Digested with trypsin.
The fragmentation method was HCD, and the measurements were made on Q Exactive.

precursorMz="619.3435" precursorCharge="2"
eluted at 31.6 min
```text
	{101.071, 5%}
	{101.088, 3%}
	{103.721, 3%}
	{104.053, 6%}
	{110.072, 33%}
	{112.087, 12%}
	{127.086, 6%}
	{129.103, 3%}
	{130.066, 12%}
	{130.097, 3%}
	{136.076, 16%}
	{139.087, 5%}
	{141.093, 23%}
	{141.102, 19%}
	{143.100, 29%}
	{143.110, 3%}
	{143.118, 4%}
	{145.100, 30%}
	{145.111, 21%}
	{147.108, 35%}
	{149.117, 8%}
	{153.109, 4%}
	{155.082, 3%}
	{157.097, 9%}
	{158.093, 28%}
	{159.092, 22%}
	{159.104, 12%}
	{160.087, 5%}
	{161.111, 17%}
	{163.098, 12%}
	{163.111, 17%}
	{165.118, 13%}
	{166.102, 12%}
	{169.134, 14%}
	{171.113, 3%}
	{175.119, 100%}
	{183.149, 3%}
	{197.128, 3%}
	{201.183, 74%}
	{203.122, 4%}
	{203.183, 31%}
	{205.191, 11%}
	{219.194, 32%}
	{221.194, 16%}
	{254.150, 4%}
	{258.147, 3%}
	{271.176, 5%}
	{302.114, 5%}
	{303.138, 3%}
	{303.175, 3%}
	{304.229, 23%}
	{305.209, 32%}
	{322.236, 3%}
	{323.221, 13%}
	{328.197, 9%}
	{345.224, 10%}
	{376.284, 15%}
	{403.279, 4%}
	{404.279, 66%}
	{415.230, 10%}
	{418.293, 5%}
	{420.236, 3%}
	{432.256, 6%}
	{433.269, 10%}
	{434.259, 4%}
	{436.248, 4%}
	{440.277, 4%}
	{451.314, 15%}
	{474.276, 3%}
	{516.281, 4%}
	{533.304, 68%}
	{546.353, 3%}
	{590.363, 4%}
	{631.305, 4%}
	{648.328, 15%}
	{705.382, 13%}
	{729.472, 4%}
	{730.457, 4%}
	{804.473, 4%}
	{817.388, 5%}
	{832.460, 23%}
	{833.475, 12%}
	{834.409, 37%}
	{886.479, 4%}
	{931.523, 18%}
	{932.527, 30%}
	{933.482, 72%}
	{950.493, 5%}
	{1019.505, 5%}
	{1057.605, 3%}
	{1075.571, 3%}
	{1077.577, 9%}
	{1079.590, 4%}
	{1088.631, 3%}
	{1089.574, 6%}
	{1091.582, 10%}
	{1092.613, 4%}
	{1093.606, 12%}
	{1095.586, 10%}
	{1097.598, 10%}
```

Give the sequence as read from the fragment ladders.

The precursor m/z of 619.3435 at charge 2+ translates to a neutral mass of 1236.672 Da.

y ladder from the C-terminus, baseline water + proton = 19.018:
y1 175.119: +156.101 = R
y3 345.224: +170.105 = possibly A + V, or G + L/I (order not shown)
y4 432.256: +87.032 = S
y5 533.304: +101.048 = T
y6 648.328: +115.024 = D
y7 834.409: +186.081 = W
The last y ion falls 403.27 short of MH+, which corresponds to V with the terminal +304.21

b ions read from the N-terminal end; the starting point is a proton (1.007):
b1 404.279: +403.272 = V with the terminal +304.21
b2 590.363: +186.084 = W
b3 705.382: +115.019 = D
b(n) 950.493: +245.111 = residues left unassigned
MH+ minus water minus the last b ion: 269.18 = possibly L/I + R (order not shown)

From b 950.493, y 345.224 and the neutral mass: 57.03 = G
From b 950.493, y 175.119 and the neutral mass: 113.07 = L/I

The match is (+304.21)-VWDTSGLR (calculated mass 1236.677 Da). These steps cannot tell L from I.

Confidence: high, 99%
Explained peaks: immonium R-17 112.087 | y1-17 158.093 | immonium W 159.092 | y1 175.119 | y5-18^2 258.147 | y2-17 271.176 | y3-17 328.197 | y3 345.224 | a1 376.284 | b1 404.279 | y4-17 415.230 | y4 432.256 | y5-17 516.281 | y5 533.304 | b2 590.363 | y6-17 631.305 | y6 648.328 | b3 705.382 | y7-17 817.388 | y7 834.409 | b6 950.493